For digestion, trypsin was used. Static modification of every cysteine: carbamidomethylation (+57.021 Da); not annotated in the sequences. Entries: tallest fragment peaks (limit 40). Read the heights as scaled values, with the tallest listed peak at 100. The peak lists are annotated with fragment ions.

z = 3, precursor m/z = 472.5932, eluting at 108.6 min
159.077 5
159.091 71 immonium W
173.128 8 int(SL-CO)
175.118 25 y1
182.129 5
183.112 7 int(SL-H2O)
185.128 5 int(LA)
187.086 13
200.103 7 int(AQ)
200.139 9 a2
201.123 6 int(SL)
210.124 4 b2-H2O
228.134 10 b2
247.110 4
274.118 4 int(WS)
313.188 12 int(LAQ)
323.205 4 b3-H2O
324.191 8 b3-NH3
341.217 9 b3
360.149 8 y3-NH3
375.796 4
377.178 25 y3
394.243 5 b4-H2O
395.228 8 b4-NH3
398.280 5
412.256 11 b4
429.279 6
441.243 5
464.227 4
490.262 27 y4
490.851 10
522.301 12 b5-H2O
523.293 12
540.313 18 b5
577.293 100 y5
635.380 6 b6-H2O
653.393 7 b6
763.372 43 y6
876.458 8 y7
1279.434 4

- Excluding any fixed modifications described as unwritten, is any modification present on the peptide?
  Negative.

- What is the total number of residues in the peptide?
  Number of residues: 12.

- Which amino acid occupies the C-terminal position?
  R = arginine.

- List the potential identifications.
  QVLAQIWSLSDR 99%

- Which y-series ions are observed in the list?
  y1, y3, y4, y5, y6 and y7.

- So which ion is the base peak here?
  m/z 577.293 represents y5, namely the last 5 residues (SLSDR), charge 1+.